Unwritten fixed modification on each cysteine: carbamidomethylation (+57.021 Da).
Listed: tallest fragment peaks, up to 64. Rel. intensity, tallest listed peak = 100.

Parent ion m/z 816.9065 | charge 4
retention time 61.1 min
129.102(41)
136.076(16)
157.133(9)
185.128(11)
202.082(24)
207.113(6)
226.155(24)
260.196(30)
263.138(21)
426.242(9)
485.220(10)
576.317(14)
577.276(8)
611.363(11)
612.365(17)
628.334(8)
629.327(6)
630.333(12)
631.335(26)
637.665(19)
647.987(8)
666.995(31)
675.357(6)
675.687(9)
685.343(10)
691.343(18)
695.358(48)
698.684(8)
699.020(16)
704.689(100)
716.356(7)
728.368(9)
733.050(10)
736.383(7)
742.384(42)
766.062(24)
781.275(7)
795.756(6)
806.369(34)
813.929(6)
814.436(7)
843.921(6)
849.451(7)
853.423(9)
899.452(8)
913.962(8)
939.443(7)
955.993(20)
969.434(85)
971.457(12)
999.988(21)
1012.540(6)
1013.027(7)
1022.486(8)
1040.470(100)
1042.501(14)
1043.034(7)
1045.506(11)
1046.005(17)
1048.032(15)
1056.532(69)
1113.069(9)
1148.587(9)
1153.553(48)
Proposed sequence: SNPKTTSPNKGKEKEAEDGIIAYDDCGVKL
ID confidence: 99%
Chemical formula: C138H226N38O51S | Precursor error: -0.3 ppm | Intensity explained: 64% | Source protein: Cold shock domain-containing protein E1 (CSDE1, O75534) | Position in protein: 439-468 | Protein's organism: Homo sapiens | Measured neutral mass: 3263.597 Da | Residues the ladder does not order: S1-N2, P3-T6, P8-E15, C26-V28, K29-L30
Ions assigned:
mz,ion
136.08,imm Y
157.13,int. IA-CO
185.13,int. IA
202.08,b2
226.16,int. PK
260.20,y2
485.22,y8++
576.32,y5
577.28,y10++
629.33,b6
647.99,b18+++
667.00,b19+++
691.34,y6
704.69,b20+++
716.36,b7
742.38,b21+++
766.06,b22+++
806.37,y7
813.93,b15++
814.44,b15++ isotope
849.45,b16++
913.96,b17++
939.44,y17-H2O++
969.43,y8
999.99,b19++
1040.47,y9
1056.53,b20++
1113.07,b21++
1148.59,b22++
1153.55,y10

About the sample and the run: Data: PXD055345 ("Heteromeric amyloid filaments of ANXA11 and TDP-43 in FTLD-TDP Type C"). The sample material stems from Homo sapiens. Sarkosyl-insoluble filaments were extracted from cortex of individuals with FTLD-TDP Type C and analysed by chymotryptic peptide mass spectrometry. The aim was to identify the proteins that make up the filaments, including ANXA11 together with TDP-43. Runs are STAGE-tip peptide fractions from two individuals. Experimental condition: material: prefrontal cortex, sarkosyl-insoluble filament extract; clinical group: FTLD-TDP type C; extract: sarkosyl-insoluble, chymotrypsin digest; fraction: 2. The peptides come from proteins digested with chymotrypsin. Acquired on Q Exactive Plus with HCD.